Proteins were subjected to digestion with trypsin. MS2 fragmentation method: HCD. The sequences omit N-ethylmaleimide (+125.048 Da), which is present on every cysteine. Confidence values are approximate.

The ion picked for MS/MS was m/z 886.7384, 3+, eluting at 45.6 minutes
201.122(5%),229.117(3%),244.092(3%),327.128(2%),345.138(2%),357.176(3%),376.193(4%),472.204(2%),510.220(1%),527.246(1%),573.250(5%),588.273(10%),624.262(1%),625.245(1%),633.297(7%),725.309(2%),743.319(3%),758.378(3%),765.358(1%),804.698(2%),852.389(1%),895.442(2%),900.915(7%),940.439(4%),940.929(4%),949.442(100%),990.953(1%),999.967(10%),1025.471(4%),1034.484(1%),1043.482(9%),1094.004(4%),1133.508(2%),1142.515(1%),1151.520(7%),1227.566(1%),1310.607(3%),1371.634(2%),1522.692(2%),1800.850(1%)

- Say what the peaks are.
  [(376.193, "y3"), (588.273, "y5"), (758.378, "y7"), (895.442, "y8"), (1371.634, "y13"), (765.358, "y15++"), (852.389, "y17++"), (900.915, "y18++"), (949.442, "y19++"), (999.967, "y20++"), (1043.482, "y21++"), (1094.004, "y22++"), (1151.520, "y23++"), (229.117, "b2"), (357.176, "b3"), (472.204, "b4"), (573.250, "b5"), (1025.471, "y9-NH3"), (940.439, "y19-H2O++"), (940.929, "y19-NH3++"), (990.953, "y20-H2O++"), (1034.484, "y21-H2O++"), (1142.515, "y23-H2O++"), (743.319, "b7-H2O"), (201.122, "a2"), (244.092, "QD internal"), (327.128, "QDT-H2O internal"), (345.138, "QDT internal"), (527.246, "PPSSSA internal")]

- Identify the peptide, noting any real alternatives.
  DLQDTSTPPSSSAGSANFHGIPDSNR
Match probability: 99%
Other candidates: none close

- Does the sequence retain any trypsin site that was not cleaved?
  Missed cleavages: none.

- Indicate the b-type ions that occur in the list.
  b2, b3, b4 and b5.